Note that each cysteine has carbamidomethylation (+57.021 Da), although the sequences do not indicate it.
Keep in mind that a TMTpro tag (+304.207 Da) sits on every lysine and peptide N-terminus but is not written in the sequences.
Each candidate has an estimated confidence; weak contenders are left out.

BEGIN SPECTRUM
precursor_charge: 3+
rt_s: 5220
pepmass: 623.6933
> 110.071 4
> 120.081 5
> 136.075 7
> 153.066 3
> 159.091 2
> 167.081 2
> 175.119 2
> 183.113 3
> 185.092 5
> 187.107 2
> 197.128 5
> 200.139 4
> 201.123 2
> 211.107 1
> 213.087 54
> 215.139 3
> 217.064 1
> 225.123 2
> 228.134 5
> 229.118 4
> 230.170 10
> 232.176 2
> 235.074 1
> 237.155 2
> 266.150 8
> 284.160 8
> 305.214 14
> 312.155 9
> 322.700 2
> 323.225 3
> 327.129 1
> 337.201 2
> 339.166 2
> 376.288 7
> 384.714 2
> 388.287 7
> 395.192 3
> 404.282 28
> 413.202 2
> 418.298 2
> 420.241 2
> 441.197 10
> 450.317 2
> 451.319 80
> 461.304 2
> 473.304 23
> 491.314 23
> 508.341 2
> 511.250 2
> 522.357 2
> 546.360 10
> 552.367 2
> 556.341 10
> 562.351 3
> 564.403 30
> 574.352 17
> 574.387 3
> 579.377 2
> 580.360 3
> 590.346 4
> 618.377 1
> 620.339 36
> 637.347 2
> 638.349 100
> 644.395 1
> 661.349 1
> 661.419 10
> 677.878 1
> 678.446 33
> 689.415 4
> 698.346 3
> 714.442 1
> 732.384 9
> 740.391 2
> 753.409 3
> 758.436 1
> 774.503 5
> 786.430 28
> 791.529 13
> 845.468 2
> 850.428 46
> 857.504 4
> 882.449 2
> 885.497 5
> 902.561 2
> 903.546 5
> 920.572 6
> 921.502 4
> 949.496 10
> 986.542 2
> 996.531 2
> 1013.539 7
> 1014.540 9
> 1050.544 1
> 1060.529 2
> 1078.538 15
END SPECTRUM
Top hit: VSM(+15.99)PDVELNLK (99%)
Modified residues: oxidation on M3; Monoisotopic mass: 1868.0574 Da; Precursor mass error: +0.3 ppm; Bonds covered: 9 of 10; Source protein: AHNAK nucleoprotein (Ahnak, E9Q616); Taxon: Mus musculus; Observed mass: 1868.058 Da; Residues whose order the peaks leave open: P4-D5
Ions assigned:
mz,ion
185.09,internal PD-CO
200.14,internal LN-CO
201.12,internal VE-CO
211.11,internal VE-H2O
213.09,internal PD
217.06,internal SM(+15.99)-H2O
228.13,internal LN
229.12,internal VE
235.07,internal SM(+15.99)
305.21,tag ion
312.16,internal PDV
376.29,a(1)
404.28,b(1)
441.20,internal PDVE
451.32,y(1)
473.30,b(2)-H2O
491.31,b(2)
564.40,y(2)
574.35,b(3)-CH4SO
620.34,b(3)-H2O
638.35,b(3)
661.42,y(3)-NH3
678.45,y(3)
774.50,y(4)-NH3
786.43,b(5)-CH4SO
791.53,y(4)
850.43,b(5)
885.50,b(6)-CH4SO
902.56,y(5)-H2O
903.55,y(5)-NH3
920.57,y(5)
921.50,a(6)
949.50,b(6)
1014.54,b(7)-CH4SO
1050.54,a(7)
1060.53,b(7)-H2O
1078.54,b(7)

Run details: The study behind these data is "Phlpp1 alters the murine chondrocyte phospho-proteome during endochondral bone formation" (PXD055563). Biological source: Mus musculus. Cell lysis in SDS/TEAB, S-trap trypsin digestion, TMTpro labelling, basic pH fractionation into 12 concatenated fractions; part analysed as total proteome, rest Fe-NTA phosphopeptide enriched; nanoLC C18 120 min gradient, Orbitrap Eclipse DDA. Recorded for this sample: material: chondrocytes; extract: total protein (unenriched); fraction: 04. The peptides result from digestion with trypsin.